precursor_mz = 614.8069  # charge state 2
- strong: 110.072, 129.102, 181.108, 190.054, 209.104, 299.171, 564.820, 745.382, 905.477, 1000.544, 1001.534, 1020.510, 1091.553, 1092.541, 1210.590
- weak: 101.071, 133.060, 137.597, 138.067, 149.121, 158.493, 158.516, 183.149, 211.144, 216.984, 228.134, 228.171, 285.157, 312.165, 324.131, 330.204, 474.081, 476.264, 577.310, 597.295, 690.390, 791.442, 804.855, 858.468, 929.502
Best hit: HADNTLTFGPR (0.99)
Modifications: none
Elemental formula: C53H81N17O17
Calculated mass: 1227.5996 Da
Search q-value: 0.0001
From protein: Large ribosomal subunit protein uL6 (rplF, P0AG57)
Location: 45-55
Precursor neutral mass: 1227.599 Da
Peak assignments: 110.072 = imm(H); 181.108 = a2; 209.104 = b2; 312.165 = y3-17; 324.131 = b3; 476.264 = y4; 577.310 = y5; 690.390 = y6; 791.442 = y7; 905.477 = y8; 1020.510 = y9; 1091.553 = y10

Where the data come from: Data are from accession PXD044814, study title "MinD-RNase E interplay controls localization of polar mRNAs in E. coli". The biological material was derived from Escherichia coli. Conditions of this sample: strain: chi1488 (minicell-producing); material: minicells (cell poles); extract: anti-GFP pull-down of MS2-GFP-bound RNA, on-bead tryptic digest. The peptides result from digestion with trypsin. Instrument of acquisition: Q Exactive Plus. The peak lists were processed by MaxQuant, which moves fragments of known charge to their 1+ m/z.